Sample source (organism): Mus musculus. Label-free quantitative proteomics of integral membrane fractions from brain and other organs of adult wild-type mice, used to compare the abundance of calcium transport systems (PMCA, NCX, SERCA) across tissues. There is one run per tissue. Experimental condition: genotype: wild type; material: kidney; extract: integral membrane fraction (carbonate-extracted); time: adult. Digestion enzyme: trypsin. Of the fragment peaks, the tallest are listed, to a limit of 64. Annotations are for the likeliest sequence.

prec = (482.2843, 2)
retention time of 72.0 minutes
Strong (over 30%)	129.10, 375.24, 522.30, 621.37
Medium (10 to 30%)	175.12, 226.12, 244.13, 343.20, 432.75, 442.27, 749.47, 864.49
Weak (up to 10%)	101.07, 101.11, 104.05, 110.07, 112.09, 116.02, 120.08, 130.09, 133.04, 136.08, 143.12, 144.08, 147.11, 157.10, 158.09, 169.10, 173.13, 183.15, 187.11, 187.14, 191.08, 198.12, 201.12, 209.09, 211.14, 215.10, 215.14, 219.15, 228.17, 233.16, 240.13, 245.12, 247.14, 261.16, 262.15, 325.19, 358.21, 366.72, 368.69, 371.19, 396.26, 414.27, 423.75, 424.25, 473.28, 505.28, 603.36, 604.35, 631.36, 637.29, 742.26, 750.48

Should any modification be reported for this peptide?
No reportable modification.

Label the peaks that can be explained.
y(1)+ +R (175.12), y(2)+ +S (262.15), y(3)+ +L (375.24), y(4)+ +F (522.30), y(5)+ +V (621.37), y(6)+ +K (749.47), y(7)+ +D (864.49), y(7)++ (432.75), b(2)+ +VD (215.10), b(3)+ +K (343.20), b(4)+ +V (442.27), y(1)-NH3+ (158.09), y(2)-NH3+ (245.12), y(3)-NH3+ (358.21), y(4)-NH3+ (505.28), y(5)-H2O+ (603.36), y(5)-NH3+ (604.35), y(6)-NH3++ (366.72), y(7)-H2O++ (423.75), b(3)-H2O+ (325.19), b(4)-H2O+ (424.25), a(2)+ (187.11), a(4)+ (414.27), p-H2O++ (473.28), internal LS-CO (173.13), internal LS (201.12), internal VF-CO (219.15), internal KV (228.17), internal FL-CO (233.16), internal DK (244.13), internal VF (247.14), internal FL (261.16), K immonium (101.11), R-NH3 immonium (112.09), F immonium (120.08)

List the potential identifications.
VDKVFLSR [near certain]